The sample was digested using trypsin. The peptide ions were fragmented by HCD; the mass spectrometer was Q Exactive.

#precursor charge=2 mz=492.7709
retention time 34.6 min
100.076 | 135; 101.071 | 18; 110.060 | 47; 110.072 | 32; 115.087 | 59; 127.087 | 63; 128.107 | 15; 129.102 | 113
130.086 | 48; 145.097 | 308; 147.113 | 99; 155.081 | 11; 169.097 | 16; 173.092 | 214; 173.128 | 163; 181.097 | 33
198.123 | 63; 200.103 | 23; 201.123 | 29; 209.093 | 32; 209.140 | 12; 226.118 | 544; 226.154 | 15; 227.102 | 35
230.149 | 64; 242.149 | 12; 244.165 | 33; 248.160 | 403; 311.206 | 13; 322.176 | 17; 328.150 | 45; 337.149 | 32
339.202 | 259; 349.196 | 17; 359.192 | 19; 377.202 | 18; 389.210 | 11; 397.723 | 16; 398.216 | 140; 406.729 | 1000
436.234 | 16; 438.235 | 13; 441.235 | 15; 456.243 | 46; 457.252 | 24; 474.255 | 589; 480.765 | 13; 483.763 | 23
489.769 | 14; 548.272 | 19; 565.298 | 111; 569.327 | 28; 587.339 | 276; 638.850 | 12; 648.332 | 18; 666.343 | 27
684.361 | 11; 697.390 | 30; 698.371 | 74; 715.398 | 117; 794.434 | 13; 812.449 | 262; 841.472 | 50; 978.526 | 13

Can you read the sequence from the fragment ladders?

Precursor m/z 492.7709, charge 2+, neutral mass 983.527 Da.

Reading from the C-terminal end, the y series starts at water plus a proton (19.018):
y1 147.113: +128.095 = K
y2 248.160: +101.047 = T
y3 377.202: +129.042 = E
y4 474.255: +97.053 = P
y5 587.339: +113.084 = L/I
y6 715.398: +128.059 = Q
y7 812.449: +97.051 = P
Final y -> MH+: 172.09 = possibly A + T (order not shown)

What the steps support is (172.09 Da)PQLPETK; they leave the rest open. Each L may be isoleucine.

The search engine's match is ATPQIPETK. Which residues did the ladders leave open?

AT accounts for the 172.09 gap (calc. 172.085).
Total: 983.529 Da calculated, 983.527 Da from the precursor.

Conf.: 99%
Annotated peaks: 406.729 y7++, 474.255 y4, 226.118 int(PQ), 248.160 y2, 145.097 a2, 587.339 y5, 812.449 y7, 339.202 int(PQI), 173.092 b2, 398.216 y7-NH3++, 715.398 y6, 129.102 y1-H2O, 565.298 int(PQIPE), 147.113 y1, 698.371 y6-NH3, 230.149 y2-H2O, 198.123 int(PQ-CO), 130.086 y1-NH3, 456.243 y4-H2O, 328.150 int(PET), 227.102 int(PE), 209.093 int(PE-H2O), 697.390 y6-H2O, 569.327 y5-H2O, 666.343 int(PQIPET), 457.252 y8++, 483.763 precursor-H2O++, 359.192 y3-H2O, 101.071 immonium Q, 377.202 y3, 349.196 y6-H2O++, 397.723 y7-H2O++, 441.235 int(IPET), 794.434 y7-H2O, 242.149 a3, 155.081 b2-H2O